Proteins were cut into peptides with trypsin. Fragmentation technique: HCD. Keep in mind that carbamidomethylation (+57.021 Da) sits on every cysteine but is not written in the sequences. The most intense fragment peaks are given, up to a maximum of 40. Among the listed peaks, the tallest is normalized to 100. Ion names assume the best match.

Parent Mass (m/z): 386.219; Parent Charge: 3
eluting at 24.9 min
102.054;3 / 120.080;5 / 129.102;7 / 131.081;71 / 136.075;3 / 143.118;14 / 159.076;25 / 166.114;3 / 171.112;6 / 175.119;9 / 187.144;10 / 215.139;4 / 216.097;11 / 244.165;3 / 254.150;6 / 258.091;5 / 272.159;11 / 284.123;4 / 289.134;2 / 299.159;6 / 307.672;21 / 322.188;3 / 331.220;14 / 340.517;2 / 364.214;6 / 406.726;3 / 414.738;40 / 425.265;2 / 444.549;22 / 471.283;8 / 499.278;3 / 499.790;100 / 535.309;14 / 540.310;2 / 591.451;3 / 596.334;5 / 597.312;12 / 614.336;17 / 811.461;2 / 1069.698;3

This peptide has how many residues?
It has 11 residues.

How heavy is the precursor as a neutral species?
1155.635 Da, where the mass equals 3 times (m/z − 1.00728).

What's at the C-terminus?
Arginine, R.

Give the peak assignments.
ion	m/z
y_9(2+)	499.79
a_2	131.08
y_7(2+)	414.74
b_2	159.08
y_5(2+)	307.67
y_5	614.34
int(GI-28)	143.12
y_10(2+)	535.31
y_2	331.22
y_5-17	597.31
int(GIT)	272.16
b_3	216.10
int(IT-28)	187.14
y_1	175.12
y_8(2+)	471.28
y_6(2+)	364.21
y_5-17(2+)	299.16
int(GI)	171.11
int(GIT-18)	254.15
int(IT)	215.14
int(PAD)	284.12
y_4-18	499.28
y_2(2+)	166.11

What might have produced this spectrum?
{"SAGITLPADRR": 0.99}

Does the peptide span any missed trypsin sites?
The missed-cleavage count is 1, with no cut after R10.

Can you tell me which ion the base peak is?
m/z 499.790 = y_9(2+); the last 9 residues (GITLPADRR), charge 2+.